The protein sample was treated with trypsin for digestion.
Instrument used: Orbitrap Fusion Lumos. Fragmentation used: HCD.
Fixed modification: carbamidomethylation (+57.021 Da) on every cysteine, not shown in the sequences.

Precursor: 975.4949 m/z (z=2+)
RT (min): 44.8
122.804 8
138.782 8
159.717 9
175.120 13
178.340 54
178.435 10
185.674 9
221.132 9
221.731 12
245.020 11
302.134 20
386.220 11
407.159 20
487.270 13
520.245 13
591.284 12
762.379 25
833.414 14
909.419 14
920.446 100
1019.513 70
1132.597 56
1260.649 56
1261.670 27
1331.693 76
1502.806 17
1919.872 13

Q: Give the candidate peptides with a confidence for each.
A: VSDFGLAQLVSASSTTPNR
Confidence: 99%

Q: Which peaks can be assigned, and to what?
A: 175.120 y1, 302.134 b3, 386.220 y3, 407.159 internal SDFG, 487.270 y4, 762.379 y7, 833.414 y8, 920.446 y9, 1019.513 y10, 1132.597 y11, 1260.649 y12, 1331.693 y13

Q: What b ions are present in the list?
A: b3.

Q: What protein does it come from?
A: Probable inactive receptor kinase RLK902 (RLK902, Q9LVI6), residues 506 to 524 (not unique: other genes encoding it, 1).